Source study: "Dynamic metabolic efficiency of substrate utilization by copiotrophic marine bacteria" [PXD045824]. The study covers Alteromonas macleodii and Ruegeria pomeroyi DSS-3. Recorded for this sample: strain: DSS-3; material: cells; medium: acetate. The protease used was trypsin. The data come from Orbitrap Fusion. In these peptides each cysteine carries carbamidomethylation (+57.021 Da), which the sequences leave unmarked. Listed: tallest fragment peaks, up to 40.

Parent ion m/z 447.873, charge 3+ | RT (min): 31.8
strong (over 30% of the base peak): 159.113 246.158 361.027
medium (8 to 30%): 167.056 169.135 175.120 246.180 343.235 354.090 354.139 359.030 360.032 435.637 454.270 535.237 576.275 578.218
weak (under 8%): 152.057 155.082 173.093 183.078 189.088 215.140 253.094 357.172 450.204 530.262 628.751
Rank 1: EALEADHQSDAR (confidence 0.90)
Modifications: none
Cleavages seen: 5 of 11
From protein: Transcriptional regulator, LuxR family (SPOA0038, Q5LLJ9)
Residues: 265-276
Residues whose order the peaks leave open: E1-E4, A5-D6, Q8-D10
Peak labels: 175.120 y1 | 246.158 y2 | 576.275 y5 | 357.172 y6++ | 450.204 y8++ | 183.078 b2-H2O | 173.093 a2